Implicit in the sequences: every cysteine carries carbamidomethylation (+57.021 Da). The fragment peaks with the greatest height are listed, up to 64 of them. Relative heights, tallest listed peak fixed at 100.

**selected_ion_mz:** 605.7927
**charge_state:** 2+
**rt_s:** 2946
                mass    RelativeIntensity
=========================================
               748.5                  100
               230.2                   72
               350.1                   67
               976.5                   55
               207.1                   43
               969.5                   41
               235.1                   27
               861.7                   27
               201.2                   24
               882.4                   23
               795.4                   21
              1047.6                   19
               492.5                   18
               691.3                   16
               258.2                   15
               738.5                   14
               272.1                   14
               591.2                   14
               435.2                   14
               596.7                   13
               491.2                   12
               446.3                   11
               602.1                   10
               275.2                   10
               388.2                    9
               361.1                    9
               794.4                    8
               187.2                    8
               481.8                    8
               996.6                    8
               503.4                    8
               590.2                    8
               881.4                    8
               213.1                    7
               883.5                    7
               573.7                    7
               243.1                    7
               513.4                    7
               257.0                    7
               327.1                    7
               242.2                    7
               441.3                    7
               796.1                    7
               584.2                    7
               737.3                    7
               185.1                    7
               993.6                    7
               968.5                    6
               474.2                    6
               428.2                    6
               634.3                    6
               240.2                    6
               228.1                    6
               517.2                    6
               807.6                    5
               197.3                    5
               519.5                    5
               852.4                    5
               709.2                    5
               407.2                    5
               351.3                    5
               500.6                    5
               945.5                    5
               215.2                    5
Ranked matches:
#1 YADIGGMDIQK (prob. 0.99)
PTMs: none | Chemical formula: C52H83N13O18S | Theoretical neutral mass: 1209.5700 Da | Intensity explained: 45% | Bond coverage: 9 of 10 | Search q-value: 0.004 | From protein: 26S proteasome regulatory subunit 6B (Psmc4, P54775) | Organism: Mus musculus | Precursor neutral mass: 1209.571 Da | Peptide ends: one end was not made by the enzyme | Order taken from the database: Q10-K11
Assignments:
207.1 a2+
235.1 b2+
258.2 y2-NH3+
275.2 y2+
350.1 b3+
388.2 y3+
435.2 a4+
503.4 y4+
596.7 precursor-H2O++
634.3 y5+
691.3 y6+
748.5 y7+
795.4 a8+
976.5 y9+
1047.6 y10+

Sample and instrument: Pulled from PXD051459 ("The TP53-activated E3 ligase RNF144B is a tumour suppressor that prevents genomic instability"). The specimen is from Mus musculus. The sample: material: oncogene-expressing (E1A, HRas G12V) mouse embryonic fibroblasts; genotype: Rnf144b knockdown (shRNA); medium: DMEM with 10% FBS. Enzyme used for proteolysis: trypsin. Mass spectrometer Orbitrap Eclipse, fragmentation HCD. Expect fragment mass errors of up to 0.5 m/z.